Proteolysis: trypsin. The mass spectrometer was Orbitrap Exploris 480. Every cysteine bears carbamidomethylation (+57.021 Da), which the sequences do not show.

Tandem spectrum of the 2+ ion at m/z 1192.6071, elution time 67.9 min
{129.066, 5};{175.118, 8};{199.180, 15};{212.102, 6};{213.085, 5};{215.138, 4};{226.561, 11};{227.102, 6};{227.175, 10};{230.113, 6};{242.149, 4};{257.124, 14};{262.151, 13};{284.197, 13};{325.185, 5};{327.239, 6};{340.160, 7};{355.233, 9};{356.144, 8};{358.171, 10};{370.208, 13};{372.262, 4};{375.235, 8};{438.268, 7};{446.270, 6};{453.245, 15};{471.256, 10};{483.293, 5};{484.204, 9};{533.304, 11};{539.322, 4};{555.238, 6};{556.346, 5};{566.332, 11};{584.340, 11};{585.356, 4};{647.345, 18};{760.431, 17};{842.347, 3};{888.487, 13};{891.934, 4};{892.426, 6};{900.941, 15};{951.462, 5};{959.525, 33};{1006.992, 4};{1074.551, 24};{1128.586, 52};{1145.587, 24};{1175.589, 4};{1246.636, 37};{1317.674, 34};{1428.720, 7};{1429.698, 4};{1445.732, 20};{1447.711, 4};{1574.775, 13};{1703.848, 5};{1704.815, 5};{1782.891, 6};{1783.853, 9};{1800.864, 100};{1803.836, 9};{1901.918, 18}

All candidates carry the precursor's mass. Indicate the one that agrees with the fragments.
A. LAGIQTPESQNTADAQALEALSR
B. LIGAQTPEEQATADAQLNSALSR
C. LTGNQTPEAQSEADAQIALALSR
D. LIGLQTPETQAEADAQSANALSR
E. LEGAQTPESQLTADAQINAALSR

Selected: B, LIGAQTPEEQATADAQLNSALSR.

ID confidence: almost certain, 99%
Assigned peaks:
| m/z | ion |
|---|---|
| 1800.864 | y17 |
| 1246.636 | y12 |
| 1317.674 | y13 |
| 959.525 | y9 |
| 1145.587 | y11 |
| 1074.551 | y10 |
| 1445.732 | y14 |
| 647.345 | y6 |
| 1901.918 | y18 |
| 760.431 | y7 |
| 199.180 | a2 |
| 900.941 | y17++ |
| 257.124 | internal-GAQ |
| 888.487 | y8 |
| 1574.775 | y15 |
| 262.151 | y2 |
| 284.197 | b3 |
| 370.208 | internal-IGAQ |
| 584.340 | b6 |
| 566.332 | b6-H2O |
| 533.304 | y5 |
| 358.171 | internal-GAQT |
| 227.175 | b2 |
| 1783.853 | y17-NH3 |
| 355.233 | b4 |
| 484.204 | internal-PEEQ |
| 375.235 | y3 |
| 175.118 | y1 |
| 356.144 | internal-PEE |
| 446.270 | y4 |
| 327.239 | a4 |
| 230.113 | internal-QT |
| 227.102 | internal-PE |
| 212.102 | internal-QT-H2O |
| 892.426 | y17-NH3++ |
| 555.238 | internal-PEEQA |
| 483.293 | b5 |
| 951.462 | y18++ |
| 556.346 | a6 |
| 129.066 | internal-GA |
| 242.149 | internal-QL |
| 891.934 | y17-H2O++ |